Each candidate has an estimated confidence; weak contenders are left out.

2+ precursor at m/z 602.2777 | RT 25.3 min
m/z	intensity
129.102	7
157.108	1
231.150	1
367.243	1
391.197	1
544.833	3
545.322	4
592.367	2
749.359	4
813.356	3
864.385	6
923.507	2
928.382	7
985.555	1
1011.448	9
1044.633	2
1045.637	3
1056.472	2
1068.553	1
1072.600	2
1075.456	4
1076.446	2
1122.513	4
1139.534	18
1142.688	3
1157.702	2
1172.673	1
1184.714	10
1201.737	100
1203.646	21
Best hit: KFDSQERM[Oxidation]F (prob. 90%)
Elemental formula: C52H78N14O17S | Matched intensity: 15% | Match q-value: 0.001 | From protein: Signal transducer and activator of transcription 5B (STAT5B, P51692) | Residues: 632-640 | Neutral mass: 1202.541 Da
Assignments: {"b3": 391.20, "y6-CH4SO": 749.36, "y6": 813.36, "y7-CH4SO": 864.39, "y7": 928.38, "y8-CH4SO": 1011.45, "y8": 1075.46}

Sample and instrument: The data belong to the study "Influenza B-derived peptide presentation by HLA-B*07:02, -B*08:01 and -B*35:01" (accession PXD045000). The material is from Homo sapiens. Experimental condition: strain: C1R.B*07:02; material: B-lymphoblastoid cells; genotype: transfected with HLA-B*07:02; treatment: uninfected; extract: HLA class I peptides immunopurified with W6/32 antibody; fraction: pool 6. No protease step here; the peptides were measured undigested. Note that the instrument was Q Exactive.